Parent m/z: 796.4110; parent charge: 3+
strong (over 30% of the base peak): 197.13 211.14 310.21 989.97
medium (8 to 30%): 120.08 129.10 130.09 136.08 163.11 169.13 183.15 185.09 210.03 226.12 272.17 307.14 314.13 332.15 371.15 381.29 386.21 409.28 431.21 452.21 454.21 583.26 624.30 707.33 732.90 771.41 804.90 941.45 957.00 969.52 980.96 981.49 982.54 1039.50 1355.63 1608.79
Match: VPIVPGTDGPVTTKEEALEFC[Carbamidomethyl]K
Confidence in the match: 0.90
PTMs: carbamidomethylation on C21
Calculated monoisotopic mass: 2386.2090 Da
Intensity explained: 67%
Cleavages seen: 8 of 21
Marked peaks:
  307.14 y2
  454.21 y3
  583.26 y4
  1608.79 y14
  804.90 y14^2
  941.45 y17^2
  989.97 y18^2
  1039.50 y19^2
  197.13 b2
  310.21 b3
  409.28 b4
  129.10 y1-H2O
  130.09 y1-NH3
  980.96 y18-H2O^2
  169.13 a2
  381.29 a4
  183.15 int(PI-CO)
  211.14 int(PI)
  371.15 int(PGTD)
  120.08 imm F

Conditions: Enzymatic digestion was performed using trypsin. Acquisition details: instrument Q Exactive, fragmentation HCD.